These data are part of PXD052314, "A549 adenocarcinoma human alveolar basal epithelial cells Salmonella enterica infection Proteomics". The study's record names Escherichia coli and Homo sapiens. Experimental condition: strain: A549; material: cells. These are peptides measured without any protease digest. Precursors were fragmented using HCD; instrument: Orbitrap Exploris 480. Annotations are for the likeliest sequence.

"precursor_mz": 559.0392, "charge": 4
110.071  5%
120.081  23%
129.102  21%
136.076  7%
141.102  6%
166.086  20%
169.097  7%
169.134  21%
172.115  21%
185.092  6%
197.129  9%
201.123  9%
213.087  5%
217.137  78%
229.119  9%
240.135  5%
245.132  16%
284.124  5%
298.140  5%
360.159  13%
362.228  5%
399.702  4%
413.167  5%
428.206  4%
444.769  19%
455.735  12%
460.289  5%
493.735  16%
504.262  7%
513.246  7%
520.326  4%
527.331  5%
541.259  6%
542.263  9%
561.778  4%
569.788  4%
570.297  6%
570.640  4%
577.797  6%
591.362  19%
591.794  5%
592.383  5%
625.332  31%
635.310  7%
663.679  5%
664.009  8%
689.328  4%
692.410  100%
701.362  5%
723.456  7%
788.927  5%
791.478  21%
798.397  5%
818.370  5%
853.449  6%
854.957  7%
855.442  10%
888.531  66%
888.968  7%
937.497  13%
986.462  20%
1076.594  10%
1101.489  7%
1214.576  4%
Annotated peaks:
ion	m/z
y1 +F	166.086
y4 +RVV	520.326
y5 +A	591.362
y6 +T	692.410
y7 +V	791.478
y8 +P	888.531
y8^2+	444.769
y10 +GM	1076.594
y14^2+	788.927
y15^2+ +E	853.449
y16^2+ +A	888.968
y17^2+ +P	937.497
y17^3+	625.332
y18^3+ +D	663.679
b2 +ML	245.132
b3 +D	360.159
b11	1214.576
a2	217.137
PA-CO internal	141.102
PA internal	169.097
PV-CO internal	169.134
DP-CO internal	185.092
PV internal	197.129
VT internal	201.123
DP internal	213.087
LD internal	229.119
DPA internal	284.124
PAE internal	298.140
DPAE internal	413.167
PAEKD internal	541.259
Imm-F	120.081
y18^3+ M+1	664.009
Proposed peptide: MLDPAEKDEKGMPVTARVVF
ID confidence: 0.99
Elemental formula: C98H161N25O30S2
Calculated monoisotopic mass: 2232.1283 Da
Precursor error: -0.3 ppm
Explained intensity: 70%
Cleavages seen: 13 of 19
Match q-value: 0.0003